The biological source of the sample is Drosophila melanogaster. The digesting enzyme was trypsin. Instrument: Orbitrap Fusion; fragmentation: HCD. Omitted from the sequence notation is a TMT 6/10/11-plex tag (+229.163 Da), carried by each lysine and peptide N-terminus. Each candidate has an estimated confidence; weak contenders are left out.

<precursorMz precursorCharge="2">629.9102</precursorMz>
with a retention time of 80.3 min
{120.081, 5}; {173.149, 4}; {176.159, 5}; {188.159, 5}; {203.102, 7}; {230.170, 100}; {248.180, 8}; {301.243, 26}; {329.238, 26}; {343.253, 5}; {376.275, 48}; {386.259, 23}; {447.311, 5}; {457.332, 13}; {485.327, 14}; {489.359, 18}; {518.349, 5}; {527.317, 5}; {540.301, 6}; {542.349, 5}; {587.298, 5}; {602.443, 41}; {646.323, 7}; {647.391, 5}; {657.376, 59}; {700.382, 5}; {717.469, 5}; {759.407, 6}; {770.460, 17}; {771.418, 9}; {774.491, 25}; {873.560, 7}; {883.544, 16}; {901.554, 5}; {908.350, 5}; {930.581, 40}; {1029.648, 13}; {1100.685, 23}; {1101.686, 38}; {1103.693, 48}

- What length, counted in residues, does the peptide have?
  8 amino acid residues.

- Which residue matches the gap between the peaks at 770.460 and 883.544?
  It works out to 113.084, which fits leucine or isoleucine (L/I) (residue mass 113.084).

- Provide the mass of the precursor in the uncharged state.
  The m/z less the proton mass (1.00728), all multiplied by 2, is 1257.806 Da.

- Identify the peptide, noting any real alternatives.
  VGVGDLLK (firm, 99%)

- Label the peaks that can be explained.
  230.170 [intact tag], 301.243 [a1], 329.238 [b1], 376.275 [y1], 386.259 [b2], 457.332 [a3], 485.327 [b3], 489.359 [y2], 542.349 [b4], 602.443 [y3], 657.376 [b5], 717.469 [y4], 770.460 [b6], 774.491 [y5], 873.560 [y6], 883.544 [b7], 930.581 [y7]

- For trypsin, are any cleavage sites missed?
  None were missed.

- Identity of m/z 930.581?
  m/z 930.581 represents y7, namely the last 7 residues (GVGDLLK), charge 1+.